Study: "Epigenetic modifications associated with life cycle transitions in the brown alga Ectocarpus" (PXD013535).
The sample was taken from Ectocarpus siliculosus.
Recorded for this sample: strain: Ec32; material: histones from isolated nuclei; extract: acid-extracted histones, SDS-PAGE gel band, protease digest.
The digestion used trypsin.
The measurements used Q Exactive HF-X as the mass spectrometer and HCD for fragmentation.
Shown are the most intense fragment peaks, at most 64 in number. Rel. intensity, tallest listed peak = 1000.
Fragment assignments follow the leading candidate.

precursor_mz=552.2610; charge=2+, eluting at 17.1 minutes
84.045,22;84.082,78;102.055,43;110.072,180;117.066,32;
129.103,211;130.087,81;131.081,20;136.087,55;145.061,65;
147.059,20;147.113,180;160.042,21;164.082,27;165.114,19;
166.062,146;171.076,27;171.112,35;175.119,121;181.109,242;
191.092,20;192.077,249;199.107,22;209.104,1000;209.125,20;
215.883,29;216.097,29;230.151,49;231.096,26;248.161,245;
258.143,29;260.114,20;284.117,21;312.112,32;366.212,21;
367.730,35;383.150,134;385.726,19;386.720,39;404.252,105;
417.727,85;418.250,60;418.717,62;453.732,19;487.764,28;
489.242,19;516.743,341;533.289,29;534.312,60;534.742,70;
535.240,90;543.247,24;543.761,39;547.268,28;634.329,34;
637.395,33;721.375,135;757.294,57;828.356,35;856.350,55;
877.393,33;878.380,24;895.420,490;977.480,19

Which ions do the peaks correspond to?
147.113: y1 +K
248.161: y2 +T
404.252: y4 +GV
533.289: y5 +E
721.375: y7 +ST
895.420: y8 +C[Propionamide]
516.743: y9^2 +H
209.104: b2 +AH
383.150: b3 +C[Propionamide]
757.294: b7
129.103: y1-H2O
130.087: y1-NH3
230.151: y2-H2O
258.143: y5-H2O^2
191.092: b2-H2O
181.109: a2
231.096: int TE
284.117: int HC[Propionamide]-CO
312.112: int HC[Propionamide]
84.045: imm. E-H2O
84.082: imm. K-NH3
102.055: imm. E
110.072: imm. H

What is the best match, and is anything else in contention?
AHC[Propionamide]STEGVTK
Certainty: highly likely, 90%

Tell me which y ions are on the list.
y1, y2, y4, y5, y7, y8 and y9.